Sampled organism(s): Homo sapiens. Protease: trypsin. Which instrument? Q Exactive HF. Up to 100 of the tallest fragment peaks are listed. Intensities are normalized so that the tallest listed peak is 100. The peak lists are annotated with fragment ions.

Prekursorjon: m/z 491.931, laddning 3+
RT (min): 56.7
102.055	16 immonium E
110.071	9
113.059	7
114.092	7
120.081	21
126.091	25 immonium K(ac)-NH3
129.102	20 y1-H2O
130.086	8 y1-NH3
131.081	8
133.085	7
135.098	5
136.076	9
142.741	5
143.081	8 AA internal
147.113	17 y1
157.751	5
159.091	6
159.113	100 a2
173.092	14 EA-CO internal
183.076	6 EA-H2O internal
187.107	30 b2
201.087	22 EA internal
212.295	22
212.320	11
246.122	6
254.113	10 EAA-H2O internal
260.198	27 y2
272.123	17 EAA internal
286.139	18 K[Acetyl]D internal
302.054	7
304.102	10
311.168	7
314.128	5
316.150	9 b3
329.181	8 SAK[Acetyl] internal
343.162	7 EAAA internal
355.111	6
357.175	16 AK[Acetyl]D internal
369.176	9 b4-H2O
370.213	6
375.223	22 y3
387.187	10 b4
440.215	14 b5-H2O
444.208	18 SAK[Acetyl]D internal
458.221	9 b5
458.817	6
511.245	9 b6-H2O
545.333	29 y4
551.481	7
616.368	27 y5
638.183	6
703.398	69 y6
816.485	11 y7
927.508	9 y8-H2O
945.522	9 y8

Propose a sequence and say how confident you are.
SVEAAAELSAK[Acetyl]DLK
Assignment confidence: firm

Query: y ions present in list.
y1, y2, y3, y4, y5, y6, y7 and y8.